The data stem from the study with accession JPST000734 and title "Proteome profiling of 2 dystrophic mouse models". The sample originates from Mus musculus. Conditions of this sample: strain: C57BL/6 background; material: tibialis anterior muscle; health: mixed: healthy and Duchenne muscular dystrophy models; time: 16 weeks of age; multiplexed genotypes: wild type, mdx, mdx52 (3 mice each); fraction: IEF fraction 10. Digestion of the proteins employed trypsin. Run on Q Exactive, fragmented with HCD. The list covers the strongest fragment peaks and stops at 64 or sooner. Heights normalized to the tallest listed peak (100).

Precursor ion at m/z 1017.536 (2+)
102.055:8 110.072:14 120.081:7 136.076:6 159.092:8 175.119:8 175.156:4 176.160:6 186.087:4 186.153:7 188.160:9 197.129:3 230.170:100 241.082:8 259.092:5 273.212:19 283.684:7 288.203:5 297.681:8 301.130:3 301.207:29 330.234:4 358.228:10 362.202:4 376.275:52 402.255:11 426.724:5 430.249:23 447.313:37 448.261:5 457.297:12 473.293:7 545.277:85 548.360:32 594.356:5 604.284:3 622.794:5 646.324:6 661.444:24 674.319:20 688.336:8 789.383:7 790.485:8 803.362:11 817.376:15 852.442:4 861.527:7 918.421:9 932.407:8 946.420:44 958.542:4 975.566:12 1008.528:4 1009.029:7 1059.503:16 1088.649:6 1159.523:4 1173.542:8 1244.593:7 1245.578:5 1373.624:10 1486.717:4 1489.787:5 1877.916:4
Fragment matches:
102.06: immonium E
186.09: int NA
230.17: whole tag
273.21: a1
301.21: b1
376.28: y1
402.26: a2
430.25: b2
447.31: y2
545.28: b3
548.36: y3
646.32: a4
661.44: y4
674.32: b4
789.38: a5
790.49: y5
817.38: b5
861.53: y6
918.42: a6
946.42: b6
958.54: y7-NH3
975.57: y7
1008.53: p-H2O++
1009.03: p-NH3++
1059.50: b7
1088.65: y8
1173.54: b8
1244.59: b9
1373.62: b10
1486.72: b11
1489.79: y11
Peptide candidates:
- (tmt)-AEDEE(me)EINAELTAK(tmt), 55%
- (tmt)-AEDEEE(me)INAELTAK(tmt), 20%
- (tmt)-AEDE(me)EEINAELTAK(tmt), 15%